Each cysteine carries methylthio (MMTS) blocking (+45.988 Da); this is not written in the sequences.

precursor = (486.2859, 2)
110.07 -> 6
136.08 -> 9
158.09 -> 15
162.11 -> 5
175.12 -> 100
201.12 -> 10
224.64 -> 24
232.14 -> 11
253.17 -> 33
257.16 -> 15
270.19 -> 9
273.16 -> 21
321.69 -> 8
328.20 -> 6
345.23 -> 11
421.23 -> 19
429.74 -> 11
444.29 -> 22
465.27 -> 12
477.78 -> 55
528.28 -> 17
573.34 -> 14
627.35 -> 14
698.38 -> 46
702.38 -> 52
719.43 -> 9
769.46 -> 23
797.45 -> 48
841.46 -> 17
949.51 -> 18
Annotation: 175.12 y1 +R, 345.23 y3 +AV, 444.29 y4 +V, 573.34 y5 +E, 702.38 y6 +E, 429.74 y7 2+ +R, 270.19 b2 +LR, 528.28 b4 +EE, 627.35 b5 +V, 698.38 b6 +A, 797.45 b7 +V, 158.09 y1-NH3, 257.16 y2-NH3, 328.20 y3-NH3, 841.46 y7-NH3, 421.23 y7-NH3 2+, 253.17 b2-NH3, 769.46 a7
Top candidate: LREEVAVR [very high]
Mods: none
Formula: C41H74N14O13
Precursor mass error: +1.3 ppm
Bond coverage: 7 of 7
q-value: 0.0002
Species: Heligmosomoides polygyrus
Neutral mass: 970.557 Da

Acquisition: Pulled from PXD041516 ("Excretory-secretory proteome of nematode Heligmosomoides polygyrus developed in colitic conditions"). The sample comes from Heligmosomoides polygyrus bakeri. Sample details: material: excretory-secretory products; time: L4 stage (6 days post infection). Proteins were proteolysed with trypsin. The measurements were made on LTQ Orbitrap Elite.